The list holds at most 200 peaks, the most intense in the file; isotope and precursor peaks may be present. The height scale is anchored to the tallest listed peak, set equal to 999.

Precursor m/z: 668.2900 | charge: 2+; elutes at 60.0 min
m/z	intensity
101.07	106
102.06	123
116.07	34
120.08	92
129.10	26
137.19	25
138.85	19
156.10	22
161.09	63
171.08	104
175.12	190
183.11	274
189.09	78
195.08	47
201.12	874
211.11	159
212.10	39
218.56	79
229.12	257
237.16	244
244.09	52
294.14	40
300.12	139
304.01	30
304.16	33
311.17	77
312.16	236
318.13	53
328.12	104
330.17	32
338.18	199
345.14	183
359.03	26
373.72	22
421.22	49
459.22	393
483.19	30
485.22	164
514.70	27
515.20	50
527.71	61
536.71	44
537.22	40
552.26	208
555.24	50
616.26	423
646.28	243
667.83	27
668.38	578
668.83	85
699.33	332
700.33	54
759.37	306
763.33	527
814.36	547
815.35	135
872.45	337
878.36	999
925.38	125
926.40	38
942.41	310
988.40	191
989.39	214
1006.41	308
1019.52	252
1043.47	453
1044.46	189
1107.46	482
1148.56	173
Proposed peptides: {"EVTQDFMM[Oxidation]YR": "98%"}
Theoretical neutral mass: 1334.5635 Da
Mass error: +1.5 ppm
Share of listed intensity explained: 62%
Bond coverage: 8 of 9
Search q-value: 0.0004
Species: Homo sapiens
Precursor neutral mass: 1334.565 Da
Residues whose order the peaks leave open: E1-V2
Peak labels: imm Q (101.07); a1 (102.06); imm F (120.08); y1 (175.12); a2 (201.12); b2-H2O (211.11); b2 (229.12); internal QD (244.09); b3-H2O (312.16); b3 (330.17); y2 (338.18); internal TQD (345.14); y3-CH4SO (421.22); y3 (485.22); y4-CH4SO (552.26); b5-H2O (555.24); y4 (616.26); y5-CH4SO (699.33); y5 (763.33); y6-CH4SO (814.36); y6 (878.36); y7-CH4SO (942.41); y7-H2O (988.40); y7-NH3 (989.39); y7 (1006.41); y8-CH4SO (1043.47); y8 (1107.46)

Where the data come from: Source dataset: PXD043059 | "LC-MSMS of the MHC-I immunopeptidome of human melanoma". The sample was sourced from Homo sapiens. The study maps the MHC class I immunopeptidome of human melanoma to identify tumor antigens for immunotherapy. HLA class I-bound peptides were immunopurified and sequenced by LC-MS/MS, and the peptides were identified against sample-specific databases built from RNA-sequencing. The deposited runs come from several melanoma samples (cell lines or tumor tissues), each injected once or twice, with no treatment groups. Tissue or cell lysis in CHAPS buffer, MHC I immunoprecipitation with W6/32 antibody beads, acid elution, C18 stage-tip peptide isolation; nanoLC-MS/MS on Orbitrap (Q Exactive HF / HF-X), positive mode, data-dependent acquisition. Recorded for this sample: extract: MHC class I immunoprecipitated peptides. Protease: none.